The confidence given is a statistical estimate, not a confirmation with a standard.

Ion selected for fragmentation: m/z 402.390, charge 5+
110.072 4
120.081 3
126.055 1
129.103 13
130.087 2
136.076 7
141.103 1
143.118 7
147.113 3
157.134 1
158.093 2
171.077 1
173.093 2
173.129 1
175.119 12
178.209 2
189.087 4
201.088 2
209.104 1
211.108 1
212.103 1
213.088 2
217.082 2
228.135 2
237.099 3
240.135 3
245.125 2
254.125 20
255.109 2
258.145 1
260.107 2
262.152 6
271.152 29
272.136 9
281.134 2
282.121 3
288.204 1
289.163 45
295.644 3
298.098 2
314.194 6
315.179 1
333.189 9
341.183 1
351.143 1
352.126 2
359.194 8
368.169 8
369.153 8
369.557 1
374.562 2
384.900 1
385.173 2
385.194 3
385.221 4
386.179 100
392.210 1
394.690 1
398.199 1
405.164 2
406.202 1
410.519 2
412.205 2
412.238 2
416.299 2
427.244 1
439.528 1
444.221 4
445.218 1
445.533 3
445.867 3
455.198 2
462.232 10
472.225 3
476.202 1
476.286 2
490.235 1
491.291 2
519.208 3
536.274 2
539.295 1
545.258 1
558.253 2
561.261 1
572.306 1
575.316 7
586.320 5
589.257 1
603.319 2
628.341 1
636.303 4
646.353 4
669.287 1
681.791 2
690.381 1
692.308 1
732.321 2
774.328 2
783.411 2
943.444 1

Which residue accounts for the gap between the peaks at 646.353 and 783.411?
For a gap of 137.058, the match is histidine (H), with residue mass 137.059.

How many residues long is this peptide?
Length: 17 residues.

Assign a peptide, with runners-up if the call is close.
SEKEANDYKC(cam)HALEASR - 99%

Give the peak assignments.
175.119 y1 +R; 262.152 y2 +S; 333.189 y3 +A; 462.232 y4 +E; 575.316 y5 +L; 646.353 y6 +A; 783.411 y7 +H; 392.210 y7^2; 943.444 y8 +C(cam); 472.225 y8^2; 536.274 y9^2 +K; 412.205 y10^3 +Y; 217.082 b2 +SE; 173.093 b3^2 +K; 545.258 b5 +EA; 774.328 b7 +ND; 681.791 b11^2; 158.093 y1-NH3; 245.125 y2-NH3; 315.179 y3-H2O; 444.221 y4-H2O; 628.341 y6-H2O; 189.087 a2; 589.257 internal YKC(cam)H; 110.072 H immonium; 136.076 Y immonium; 445.218 y4-H2O+i

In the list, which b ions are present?
b2, b3, b5, b7 and b11.

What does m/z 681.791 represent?
That peak, m/z 681.791, is b11^2: the first 11 residues (SEKEANDYKCH), charge 2+.